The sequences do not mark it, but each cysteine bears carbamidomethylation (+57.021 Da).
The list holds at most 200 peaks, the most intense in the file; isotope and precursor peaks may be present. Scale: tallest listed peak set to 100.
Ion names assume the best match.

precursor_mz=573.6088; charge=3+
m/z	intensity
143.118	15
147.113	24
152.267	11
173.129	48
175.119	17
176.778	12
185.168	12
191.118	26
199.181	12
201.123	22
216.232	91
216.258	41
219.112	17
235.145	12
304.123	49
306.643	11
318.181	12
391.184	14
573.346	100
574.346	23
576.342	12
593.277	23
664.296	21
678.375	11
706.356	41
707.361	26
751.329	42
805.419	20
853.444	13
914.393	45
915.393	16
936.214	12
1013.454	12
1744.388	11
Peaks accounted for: 147.113 -> y1 +K | 391.184 -> y3 +ED | 664.296 -> y5 +CL | 751.329 -> y6 +S | 914.393 -> y7 +Y | 1013.454 -> y8 +V | 593.277 -> b5 | 706.356 -> b6 +I | 805.419 -> b7 +V | 318.181 -> internal-FGI | 707.361 -> b6+i | 915.393 -> y7+i
Best match: KMEFGIVYSCLEDK
Probability: 99%
Monoisotopic mass: 1717.8055 Da
Error: -0.6 ppm
Cleavages seen: 7 of 13
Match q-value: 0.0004
Source protein: Inositol monophosphatase 1 (IMPA1, P20456)
Precursor neutral mass: 1717.805 Da

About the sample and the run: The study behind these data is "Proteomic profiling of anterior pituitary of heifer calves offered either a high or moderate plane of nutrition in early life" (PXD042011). Sample origin: Bos taurus. Recorded for this sample: material: anterior pituitary; treatment: high plane of nutrition; time: 21 weeks of age. Digestion was done with trypsin. MS instrument: Q Exactive HF | fragmentation: HCD.